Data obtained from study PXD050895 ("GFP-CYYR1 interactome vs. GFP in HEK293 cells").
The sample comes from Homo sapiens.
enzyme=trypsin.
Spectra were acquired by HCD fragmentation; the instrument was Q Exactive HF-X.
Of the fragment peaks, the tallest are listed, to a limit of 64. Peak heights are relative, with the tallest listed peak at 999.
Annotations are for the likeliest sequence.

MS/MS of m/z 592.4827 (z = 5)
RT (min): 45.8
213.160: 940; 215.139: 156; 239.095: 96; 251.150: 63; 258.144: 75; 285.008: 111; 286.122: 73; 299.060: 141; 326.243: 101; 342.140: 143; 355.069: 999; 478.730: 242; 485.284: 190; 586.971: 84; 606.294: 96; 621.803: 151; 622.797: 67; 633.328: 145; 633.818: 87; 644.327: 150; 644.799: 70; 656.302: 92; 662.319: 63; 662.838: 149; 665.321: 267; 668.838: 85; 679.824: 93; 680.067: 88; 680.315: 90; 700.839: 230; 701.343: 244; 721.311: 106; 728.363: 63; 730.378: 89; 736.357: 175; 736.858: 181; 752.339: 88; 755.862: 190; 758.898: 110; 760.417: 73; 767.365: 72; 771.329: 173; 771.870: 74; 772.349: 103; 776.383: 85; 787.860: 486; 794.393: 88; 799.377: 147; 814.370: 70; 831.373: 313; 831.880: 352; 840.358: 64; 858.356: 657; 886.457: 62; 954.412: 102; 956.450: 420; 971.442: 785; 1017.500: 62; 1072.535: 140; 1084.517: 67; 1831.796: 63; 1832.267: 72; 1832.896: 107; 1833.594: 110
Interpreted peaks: {"b17++": 971.442, "a2": 215.139, "y11++": 662.838, "y10++": 606.294, "b13++": 752.339, "y2-H2O": 258.144, "y13++": 771.870, "b21+++": 814.370, "b11++": 644.799, "y12++": 728.363, "y8": 1017.500}
Peptide: LEHAEAKQHEDQSMIGHLQEELEEK, probability 90%
Chemical formula: C124H196N36O46S
Calculated mass: 2957.3825 Da
Explained intensity: 15%
Bond coverage: 7 of 24
Protein: Golgin subfamily A member 4 (GOLGA4, Q13439)
Taxon: Homo sapiens
Order not fixed by the main ion series: L1-D11, G16-H17, L18-E21, L22-K25
Probable co-eluting peptide: VLLSDSNLHDA/2 at m/z 592.30, with b2 213.160, b3 326.243, y3 342.140, y8 858.356, y10 1084.517